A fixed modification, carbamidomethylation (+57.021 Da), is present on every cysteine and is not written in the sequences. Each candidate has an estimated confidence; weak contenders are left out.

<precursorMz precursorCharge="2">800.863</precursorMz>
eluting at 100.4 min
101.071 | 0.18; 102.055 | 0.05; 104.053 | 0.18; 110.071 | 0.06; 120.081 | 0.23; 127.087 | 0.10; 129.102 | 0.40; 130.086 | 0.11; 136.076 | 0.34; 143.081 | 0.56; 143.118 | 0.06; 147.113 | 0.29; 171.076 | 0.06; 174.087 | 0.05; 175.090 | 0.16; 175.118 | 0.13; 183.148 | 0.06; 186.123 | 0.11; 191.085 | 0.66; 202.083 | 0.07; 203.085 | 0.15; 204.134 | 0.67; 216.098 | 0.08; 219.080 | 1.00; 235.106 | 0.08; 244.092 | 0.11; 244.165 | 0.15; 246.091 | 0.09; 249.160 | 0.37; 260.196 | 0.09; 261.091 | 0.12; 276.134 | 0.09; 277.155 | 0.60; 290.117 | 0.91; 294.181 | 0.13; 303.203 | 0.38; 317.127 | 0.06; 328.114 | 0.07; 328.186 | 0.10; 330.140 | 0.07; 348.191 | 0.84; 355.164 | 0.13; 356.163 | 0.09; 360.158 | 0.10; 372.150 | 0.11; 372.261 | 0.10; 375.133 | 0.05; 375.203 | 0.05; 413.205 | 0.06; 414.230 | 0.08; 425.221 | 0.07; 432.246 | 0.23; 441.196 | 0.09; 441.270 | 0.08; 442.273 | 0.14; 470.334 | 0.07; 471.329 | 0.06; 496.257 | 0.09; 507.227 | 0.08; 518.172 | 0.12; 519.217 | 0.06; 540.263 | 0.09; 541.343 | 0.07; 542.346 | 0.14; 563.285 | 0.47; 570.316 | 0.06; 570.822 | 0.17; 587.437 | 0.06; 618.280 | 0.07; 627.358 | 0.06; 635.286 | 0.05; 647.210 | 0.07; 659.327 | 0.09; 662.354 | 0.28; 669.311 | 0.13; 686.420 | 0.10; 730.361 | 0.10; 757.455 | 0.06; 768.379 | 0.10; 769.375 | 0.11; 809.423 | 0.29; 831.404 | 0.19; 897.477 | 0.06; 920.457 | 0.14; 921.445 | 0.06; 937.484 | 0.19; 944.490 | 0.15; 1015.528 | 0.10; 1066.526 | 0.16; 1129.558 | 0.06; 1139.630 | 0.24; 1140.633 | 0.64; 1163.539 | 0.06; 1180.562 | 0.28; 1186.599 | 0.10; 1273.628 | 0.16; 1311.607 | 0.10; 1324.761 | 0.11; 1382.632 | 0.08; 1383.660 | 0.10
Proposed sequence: SMAMNEQFVMEVGK (99%)
Modified residues: none; Chemical formula: C67H109N17O22S3; Monoisotopic mass: 1599.7095 Da; Explained intensity: 52%; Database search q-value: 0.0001; Protein: Low-density lipoprotein receptor-related protein 2 (Lrp2, A2ARV4); Protein positions: 4504-4517; Taxon: Mus musculus; Observed mass: 1599.711 Da; Residues whose order the peaks leave open: S1-M2
Peak labels:
| m/z | ion |
|---|---|
| 101.071 | immonium Q |
| 102.055 | immonium E |
| 104.053 | immonium M |
| 120.081 | immonium F |
| 129.102 | y1-H2O+ |
| 130.086 | y1-NH3+ |
| 147.113 | y1+ |
| 175.090 | MA-CO internal |
| 186.123 | y2-H2O+ |
| 191.085 | a2+ |
| 203.085 | MA internal |
| 204.134 | y2+ |
| 216.098 | NE-CO internal |
| 219.080 | b2+ |
| 244.092 | NE internal |
| 246.091 | MN internal |
| 261.091 | ME internal |
| 276.134 | QF internal |
| 290.117 | b3+ |
| 303.203 | y3+ |
| 317.127 | AMN internal |
| 360.158 | VME internal |
| 372.150 | NEQ internal |
| 375.133 | MNE internal |
| 375.203 | QFV internal |
| 432.246 | y4+ |
| 507.227 | FVME internal |
| 518.172 | b5-NH3+ |
| 519.217 | NEQF internal |
| 563.285 | y5+ |
| 647.210 | b6-NH3+ |
| 662.354 | y6+ |
| 809.423 | y7+ |
| 920.457 | y8-NH3+ |
| 937.484 | y8+ |
| 1066.526 | y9+ |
| 1163.539 | y10-NH3+ |
| 1180.562 | y10+ |
| 1311.607 | y11+ |
| 1382.632 | y12+ |
Another precursor seems to contribute: IYALPDDLVEVKPK/2 at m/z 800.45, with y2+ 244.165, b2+ 277.155, b3+ 348.191, y3+ 372.261, y4+ 471.329, y10+ 1139.630

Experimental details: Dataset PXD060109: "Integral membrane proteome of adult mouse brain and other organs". Taxon: Mus musculus. Sample conditions: genotype: wild type; material: kidney; extract: integral membrane fraction (carbonate-extracted); time: adult. Digestion was done with trypsin.